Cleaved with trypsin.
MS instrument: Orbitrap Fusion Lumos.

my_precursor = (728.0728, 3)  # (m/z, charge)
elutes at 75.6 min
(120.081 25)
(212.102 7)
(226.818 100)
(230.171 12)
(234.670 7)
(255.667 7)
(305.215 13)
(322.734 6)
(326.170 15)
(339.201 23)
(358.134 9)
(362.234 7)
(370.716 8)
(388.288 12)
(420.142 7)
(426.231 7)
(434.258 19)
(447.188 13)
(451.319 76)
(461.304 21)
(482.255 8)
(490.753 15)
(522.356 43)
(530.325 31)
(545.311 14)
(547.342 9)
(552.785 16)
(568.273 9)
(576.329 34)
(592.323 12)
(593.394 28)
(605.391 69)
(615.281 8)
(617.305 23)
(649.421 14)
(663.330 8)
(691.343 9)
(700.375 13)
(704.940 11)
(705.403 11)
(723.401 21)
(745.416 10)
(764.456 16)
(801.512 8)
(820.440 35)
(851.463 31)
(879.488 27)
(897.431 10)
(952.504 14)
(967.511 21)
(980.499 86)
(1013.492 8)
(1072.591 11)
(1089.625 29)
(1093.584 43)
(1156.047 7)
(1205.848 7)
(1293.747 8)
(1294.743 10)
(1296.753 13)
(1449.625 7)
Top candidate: (tmtpro)-GVS(fo)FQELPIDGNAAK(tmtpro), probability 0.90
Mods: a TMTpro tag on the N-terminus, formylation on S3 and a TMTpro tag on K15; Chemical formula: C85[13C]14H158N20[15N]4O30; Calculated monoisotopic mass: 2181.1927 Da; Error: +1.8 ppm; Cleavages seen: 12 of 14; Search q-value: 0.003; Measured neutral mass: 2181.197 Da
Peak assignments:
(120.081 25) = immonium F
(212.102 7) = unknown
(226.818 100) = unknown
(230.171 12) = unknown
(234.670 7) = unknown
(255.667 7) = unknown
(305.215 13) = whole tag
(322.734 6) = unknown
(326.170 15) = int. PID
(339.201 23) = unknown
(358.134 9) = int. DGNA
(362.234 7) = b1
(370.716 8) = unknown
(388.288 12) = unknown
(420.142 7) = unknown
(426.231 7) = unknown
(434.258 19) = unknown
(447.188 13) = unknown
(451.319 76) = y1
(461.304 21) = b2
(482.255 8) = unknown
(490.753 15) = unknown
(522.356 43) = y2
(530.325 31) = unknown
(545.311 14) = y8^2
(547.342 9) = unknown
(552.785 16) = unknown
(568.273 9) = int. PIDGNA
(576.329 34) = b3
(592.323 12) = unknown
(593.394 28) = y3
(605.391 69) = unknown
(615.281 8) = unknown
(617.305 23) = unknown
(649.421 14) = unknown
(663.330 8) = unknown
(691.343 9) = unknown
(700.375 13) = unknown
(704.940 11) = unknown
(705.403 11) = unknown
(723.401 21) = b4
(745.416 10) = unknown
(764.456 16) = y5
(801.512 8) = unknown
(820.440 35) = unknown
(851.463 31) = b5
(879.488 27) = y6
(897.431 10) = unknown
(952.504 14) = a6
(967.511 21) = unknown
(980.499 86) = b6
(1013.492 8) = unknown
(1072.591 11) = y8-NH3
(1089.625 29) = y8
(1093.584 43) = b7
(1156.047 7) = unknown
(1205.848 7) = unknown
(1293.747 8) = unknown
(1294.743 10) = unknown
(1296.753 13) = unknown
(1449.625 7) = unknown